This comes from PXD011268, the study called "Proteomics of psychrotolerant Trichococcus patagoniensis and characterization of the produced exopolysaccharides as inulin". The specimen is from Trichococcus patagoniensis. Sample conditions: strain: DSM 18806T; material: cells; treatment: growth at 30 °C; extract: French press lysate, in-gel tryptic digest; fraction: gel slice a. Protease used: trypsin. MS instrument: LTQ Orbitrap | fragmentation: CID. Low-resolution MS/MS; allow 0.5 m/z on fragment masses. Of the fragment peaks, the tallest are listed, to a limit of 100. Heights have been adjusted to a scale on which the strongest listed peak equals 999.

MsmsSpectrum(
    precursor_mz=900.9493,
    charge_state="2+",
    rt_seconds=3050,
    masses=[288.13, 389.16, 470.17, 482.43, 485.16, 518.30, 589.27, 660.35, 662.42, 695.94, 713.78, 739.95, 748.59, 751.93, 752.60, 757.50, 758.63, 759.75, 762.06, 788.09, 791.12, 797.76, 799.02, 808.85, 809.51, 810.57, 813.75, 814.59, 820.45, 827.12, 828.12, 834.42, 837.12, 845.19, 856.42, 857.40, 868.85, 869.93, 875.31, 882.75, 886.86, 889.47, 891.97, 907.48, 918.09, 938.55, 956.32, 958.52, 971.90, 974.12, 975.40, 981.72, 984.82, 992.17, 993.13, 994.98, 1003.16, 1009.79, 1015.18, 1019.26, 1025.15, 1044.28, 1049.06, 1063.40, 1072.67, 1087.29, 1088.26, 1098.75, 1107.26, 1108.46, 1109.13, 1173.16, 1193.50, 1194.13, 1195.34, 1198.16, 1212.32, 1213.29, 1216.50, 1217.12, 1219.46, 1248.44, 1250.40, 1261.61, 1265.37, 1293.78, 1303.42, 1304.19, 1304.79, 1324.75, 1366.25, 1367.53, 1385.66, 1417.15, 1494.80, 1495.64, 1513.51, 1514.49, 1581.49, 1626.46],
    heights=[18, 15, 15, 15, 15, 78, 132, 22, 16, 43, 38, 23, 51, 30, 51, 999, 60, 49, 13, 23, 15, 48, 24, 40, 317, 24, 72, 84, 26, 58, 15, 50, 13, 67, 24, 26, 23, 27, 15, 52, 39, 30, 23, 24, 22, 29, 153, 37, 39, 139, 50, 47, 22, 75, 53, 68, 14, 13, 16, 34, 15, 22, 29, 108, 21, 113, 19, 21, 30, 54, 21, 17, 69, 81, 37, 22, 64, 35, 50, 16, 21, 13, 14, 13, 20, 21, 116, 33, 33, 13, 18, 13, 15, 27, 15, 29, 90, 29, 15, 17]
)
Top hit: SSIPLSEMFGYAT[+27.9949]TLR, tentative / SSIPLSEMFGYATT[+27.9949]LR, doubtful
Positional isomers that this scan does not fully resolve.
Precursor neutral mass: 1799.884 Da
Fragment matches for the leading candidate: y13^2+ 757.50; y7 809.51; y8 956.32; b9-18 974.12; y5 589.27; y11 1303.42; y9 1087.29; y13 or b14 1513.51; y4 518.30; b9 992.17; b8 845.19; b11 1212.32; b8-18 827.12; b9 13C 993.13; y10 1216.50; b11 13C 1213.29; y15^2+ 857.40; y7 13C 810.57; y9 13C 1088.26; b8-18 13C 828.12